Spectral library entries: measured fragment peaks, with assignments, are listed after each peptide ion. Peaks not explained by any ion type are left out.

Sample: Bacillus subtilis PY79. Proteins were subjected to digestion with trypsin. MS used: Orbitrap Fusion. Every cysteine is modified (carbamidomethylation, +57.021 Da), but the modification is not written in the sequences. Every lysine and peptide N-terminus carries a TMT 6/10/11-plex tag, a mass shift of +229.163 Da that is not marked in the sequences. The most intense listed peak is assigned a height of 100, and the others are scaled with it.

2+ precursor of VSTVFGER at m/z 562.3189
102.055 <1.3%>[imm(E)] 112.087 <1.7%>[imm(R-NH3)] 120.081 <7.2%>[imm(F)] 158.092 <5.0%>[y1-NH3] 175.119 <18.7%>[y1]
230.170 <27.1%>[tag ion] 287.135 <1.5%>[y2-NH3] 301.244 <8.0%>[a1] 329.239 <8.7%>[b1] 334.140 <1.9%>[int FGE]
344.157 <3.9%>[y3-NH3] 361.184 <1.6%>[y3] 416.272 <4.6%>[b2] 489.324 <2.6%>[a3] 491.226 <7.6%>[y4-NH3]
499.309 <3.4%>[b3-H2O] 508.252 <2.9%>[y4] 517.319 <19.4%>[b3] 588.393 <5.8%>[a4] 598.378 <2.8%>[b4-H2O]
607.322 <2.4%>[y5] 616.388 <23.0%>[b4] 708.370 <2.6%>[y6] 735.462 <2.3%>[a5] 763.457 <9.8%>[b5]
795.402 <20.6%>[y7] 820.478 <9.7%>[b6] 1123.634 <100.0%>[precursor]
Match confidence: very high, 99%

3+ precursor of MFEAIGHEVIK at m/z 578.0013
110.072 <100.0%>[imm(H)] 120.081 <17.9%>[imm(F)] 167.093 <13.1%>[int GH-CO] 195.088 <9.9%>[int GH] 230.171 <69.3%>[tag ion]
267.110 <6.8%>[int HE] 324.131 <8.4%>[int GHE] 361.212 <9.0%>[b1] 376.277 <73.6%>[y1] 489.362 <52.9%>[y2]
588.430 <46.3%>[y3] 609.329 <7.5%>[a3] 637.324 <55.7%>[b3] 680.366 <9.7%>[a4] 699.462 <7.8%>[y4-H2O]
708.361 <73.4%>[b4] 717.473 <39.1%>[y4] 793.450 <8.3%>[a5] 821.445 <32.0%>[b5] 854.531 <8.9%>[y5]
878.467 <84.0%>[b6] 911.551 <8.3%>[y6] 1144.569 <15.1%>[b8]
Match confidence: very high, 99%

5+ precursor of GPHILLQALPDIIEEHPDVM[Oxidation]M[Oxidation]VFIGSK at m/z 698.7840
101.072 <2.4%>[imm(Q)] 110.071 <7.1%>[imm(H)] 120.081 <28.9%>[imm(F)] 213.088 <9.7%>[int PD] 227.176 <2.1%>[int IL]
230.171 <18.1%>[tag ion] 242.150 <3.1%>[int LQ] 287.193 <2.5%>[b1] 313.188 <5.3%>[int LQA] 326.172 <7.0%>[int LPD]
376.277 <19.0%>[y1] 439.258 <2.3%>[int LPDI] 459.192 <2.5%>[int PDVM[Oxidation]] 463.309 <18.1%>[y2] 493.310 <9.0%>[a3]
502.321 <3.0%>[y3-H2O] 520.331 <63.4%>[y3] 521.305 <45.1%>[b3] 606.394 <4.2%>[a4] 633.415 <28.7%>[y4]
634.391 <57.2%>[b4] 719.479 <5.2%>[a5] 747.474 <66.0%>[b5] 780.484 <17.1%>[y5] 832.563 <4.6%>[a6]
860.558 <48.8%>[b6] 960.622 <6.7%>[a7] 988.616 <75.7%>[b7] 1059.653 <100.0%>[b8] 1144.742 <3.1%>[a9]
1172.736 <21.1%>[b9] 1384.820 <6.6%>[b11]
Match confidence: very high, 99%